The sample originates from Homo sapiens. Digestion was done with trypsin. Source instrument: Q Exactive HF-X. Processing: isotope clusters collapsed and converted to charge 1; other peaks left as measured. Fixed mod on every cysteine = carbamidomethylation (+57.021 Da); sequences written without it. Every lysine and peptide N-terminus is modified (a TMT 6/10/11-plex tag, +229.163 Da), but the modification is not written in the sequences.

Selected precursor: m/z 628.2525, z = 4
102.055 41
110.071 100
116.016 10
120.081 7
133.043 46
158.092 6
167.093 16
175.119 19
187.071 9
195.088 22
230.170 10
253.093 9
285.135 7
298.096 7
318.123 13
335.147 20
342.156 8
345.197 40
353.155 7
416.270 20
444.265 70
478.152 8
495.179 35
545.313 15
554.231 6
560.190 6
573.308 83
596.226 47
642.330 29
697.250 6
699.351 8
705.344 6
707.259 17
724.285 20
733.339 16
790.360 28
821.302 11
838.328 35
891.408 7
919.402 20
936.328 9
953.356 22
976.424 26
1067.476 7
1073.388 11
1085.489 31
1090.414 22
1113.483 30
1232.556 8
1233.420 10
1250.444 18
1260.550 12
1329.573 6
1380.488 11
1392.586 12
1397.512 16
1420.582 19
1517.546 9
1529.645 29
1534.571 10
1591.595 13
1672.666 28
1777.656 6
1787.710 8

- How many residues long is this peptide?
  Residue count: 18.

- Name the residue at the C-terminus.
  R (arginine).

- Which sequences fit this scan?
  DVECGEGHFCHDNQTCCR - 0.99

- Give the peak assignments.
  - 102.055: imm. E
- 110.071: imm. H
- 120.081: imm. F
- 133.043: imm. C(cam)
- 158.092: y1-NH3
- 167.093: int. GH-CO
- 175.119: y1
- 187.071: int. GE
- 195.088: int. GH
- 230.170: cleaved tag
- 253.093: int. HD
- 285.135: int. HF
- 298.096: int. CH
- 318.123: y2-NH3
- 335.147: y2
- 342.156: int. GHF
- 345.197: b1
- 416.270: a2
- 444.265: b2
- 478.152: y3-NH3
- 495.179: y3
- 545.313: a3
- 560.190: int. FCHD
- 573.308: b3
- 596.226: y4
- 705.344: a4
- 707.259: y5-NH3
- 724.285: y5
- 733.339: b4
- 790.360: b5
- 821.302: y6-NH3
- 838.328: y6
- 891.408: a6
- 919.402: b6
- 936.328: y7-NH3
- 953.356: y7
- 976.424: b7
- 1073.388: y8-NH3
- 1085.489: a8
- 1090.414: y8
- 1113.483: b8
- 1232.556: a9
- 1233.420: y9-NH3
- 1250.444: y9
- 1260.550: b9
- 1380.488: y10-NH3
- 1392.586: a10
- 1397.512: y10
- 1420.582: b10
- 1517.546: y11-NH3
- 1534.571: y11
- 1591.595: y12
- 1672.666: b12
- 1777.656: y14